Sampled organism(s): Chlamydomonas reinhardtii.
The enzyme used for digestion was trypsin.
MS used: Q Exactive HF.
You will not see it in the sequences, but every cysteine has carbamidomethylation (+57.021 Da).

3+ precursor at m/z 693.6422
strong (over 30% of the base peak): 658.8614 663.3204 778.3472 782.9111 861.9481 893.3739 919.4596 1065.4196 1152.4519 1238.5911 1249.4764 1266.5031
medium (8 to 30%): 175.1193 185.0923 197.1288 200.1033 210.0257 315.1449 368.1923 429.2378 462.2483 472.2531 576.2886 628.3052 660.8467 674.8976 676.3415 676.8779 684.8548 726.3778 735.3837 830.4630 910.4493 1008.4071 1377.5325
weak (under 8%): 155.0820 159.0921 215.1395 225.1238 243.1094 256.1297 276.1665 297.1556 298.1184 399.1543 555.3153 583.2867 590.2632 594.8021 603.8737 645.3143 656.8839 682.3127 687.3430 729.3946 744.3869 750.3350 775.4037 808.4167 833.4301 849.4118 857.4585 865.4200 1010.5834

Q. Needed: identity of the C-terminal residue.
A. Arginine, written R.

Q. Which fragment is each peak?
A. 175.12 = y1 | 276.17 = y2 | 462.25 = y3 | 576.29 = y4 | 663.32 = y5 | 778.35 = y6 | 893.37 = y7 | 1008.41 = y8 | 1065.42 = y9 | 1152.45 = y10 | 1266.50 = y11 | 200.10 = b3 | 645.31 = y5-H2O | 1249.48 = y11-NH3 | 1377.53 = y12-NH3 | 910.45 = b9-NH3 | 243.11 = QN internal | 315.14 = WQ internal | 159.09 = Imm-W

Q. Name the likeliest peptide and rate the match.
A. GAAISVWQNSGDDDSNWTR, firm

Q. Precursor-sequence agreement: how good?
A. Calc. m/z 693.6436, error -2.0 ppm.

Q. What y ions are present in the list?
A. y1, y2, y3, y4, y5, y6, y7, y8, y9, y10 and y11.

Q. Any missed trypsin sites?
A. None were missed.